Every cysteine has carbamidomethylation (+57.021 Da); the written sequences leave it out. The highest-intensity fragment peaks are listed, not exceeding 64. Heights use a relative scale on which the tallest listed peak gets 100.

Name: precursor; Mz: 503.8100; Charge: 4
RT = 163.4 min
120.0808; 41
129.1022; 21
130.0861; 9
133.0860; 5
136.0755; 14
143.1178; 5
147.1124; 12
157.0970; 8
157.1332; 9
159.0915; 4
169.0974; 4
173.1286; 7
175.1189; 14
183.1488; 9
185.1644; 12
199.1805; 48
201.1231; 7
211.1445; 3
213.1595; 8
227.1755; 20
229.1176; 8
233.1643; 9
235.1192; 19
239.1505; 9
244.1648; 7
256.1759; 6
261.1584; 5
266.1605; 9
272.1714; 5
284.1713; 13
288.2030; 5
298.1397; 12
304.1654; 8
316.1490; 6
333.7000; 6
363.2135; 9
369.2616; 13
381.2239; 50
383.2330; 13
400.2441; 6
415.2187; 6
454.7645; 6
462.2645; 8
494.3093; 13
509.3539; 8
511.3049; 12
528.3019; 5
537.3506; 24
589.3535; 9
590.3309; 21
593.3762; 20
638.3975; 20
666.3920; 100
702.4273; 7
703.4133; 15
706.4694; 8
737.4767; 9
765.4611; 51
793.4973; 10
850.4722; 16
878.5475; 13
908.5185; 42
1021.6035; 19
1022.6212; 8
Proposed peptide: VRIPAEVLILN[+0.9840]SIVLPHK
Estimated confidence: very high, 99%
Elemental formula: C94H162N24O24; Calculated monoisotopic mass: 2011.2194 Da; Mass error: -4.2 ppm; Bonds covered: 15 of 17; Protein match: Mannose-1-phosphate guanylyltransferase regulatory subunit alpha (GMPPA, Q96IJ6); Protein positions: 391-408; Organism: Homo sapiens; Precursor neutral mass: 2011.211 Da; Order taken from the database: P4-A5, S12-I13
Identified fragments: b2-NH3^2+ 120.0808 | y1-H2O 129.1022 | y1-NH3 130.0861 | y1 147.1124 | PA internal 169.0974 | SI-CO internal 173.1286 | IP-CO internal 183.1488 | VL-CO internal 185.1644 | LI-CO internal 199.1805 | SI internal 201.1231 | IP internal 211.1445 | VL internal 213.1595 | LI internal 227.1755 | EV internal 229.1176 | PH internal 235.1192 | b2-NH3 239.1505 | b2 256.1759 | y2-H2O 266.1605 | y2 284.1713 | PAE internal 298.1397 | LN[+0.9840]S internal 316.1490 | b6^2+ 333.7000 | y3-H2O 363.2135 | b3 369.2616 | y3 381.2239 | b7^2+ 383.2330 | N[+0.9840]SIV internal 415.2187 | y8^2+ 454.7645 | y4 494.3093 | a5 509.3539 | y9^2+ 511.3049 | b5 537.3506 | y5 593.3762 | y17^3+ 638.3975 | b6 666.3920 | b7 765.4611 | y7 793.4973 | b8 878.5475 | y8 908.5185 | y9 1021.6035

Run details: Species sampled: Homo sapiens. Experimental condition: run type: fraction series; strain: HEK293; material: cells; dose: 250 µg peptide; fraction: 06. The proteins underwent trypsin digestion. Frag. method: HCD.